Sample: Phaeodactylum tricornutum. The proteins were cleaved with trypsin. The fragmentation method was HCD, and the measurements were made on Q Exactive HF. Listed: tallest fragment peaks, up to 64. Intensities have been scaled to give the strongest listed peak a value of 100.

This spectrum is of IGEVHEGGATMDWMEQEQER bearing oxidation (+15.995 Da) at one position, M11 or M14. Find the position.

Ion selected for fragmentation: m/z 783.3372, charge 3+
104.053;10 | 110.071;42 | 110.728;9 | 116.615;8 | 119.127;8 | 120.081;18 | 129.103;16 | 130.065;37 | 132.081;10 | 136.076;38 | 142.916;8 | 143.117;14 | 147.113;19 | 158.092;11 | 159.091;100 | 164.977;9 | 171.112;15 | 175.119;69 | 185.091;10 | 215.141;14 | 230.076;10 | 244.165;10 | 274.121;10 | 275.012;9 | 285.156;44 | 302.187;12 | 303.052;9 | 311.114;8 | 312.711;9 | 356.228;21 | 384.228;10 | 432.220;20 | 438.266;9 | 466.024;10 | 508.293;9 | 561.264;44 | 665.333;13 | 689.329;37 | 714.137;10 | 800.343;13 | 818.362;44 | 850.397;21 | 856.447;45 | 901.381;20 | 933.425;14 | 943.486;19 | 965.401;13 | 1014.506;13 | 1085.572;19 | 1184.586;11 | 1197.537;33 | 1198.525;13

The peptide is IGEVHEGGATMDWM[Oxidation]EQEQER; the site is M14. When tested against y7 at 965.401 and b12 at 1197.537, the placement at M14 holds and the placement at M11 does not.

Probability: 98%
Matched peaks: 104.053 (immonium M) | 110.071 (immonium H) | 143.117 (a2) | 158.092 (y1-NH3) | 159.091 (immonium W) | 171.112 (b2) | 175.119 (y1) | 432.220 (y3) | 561.264 (y4) | 665.333 (b6) | 689.329 (y5) | 800.343 (y6-H2O) | 818.362 (y6) | 850.397 (b9) | 933.425 (b10-H2O) | 965.401 (y7) | 1197.537 (b12)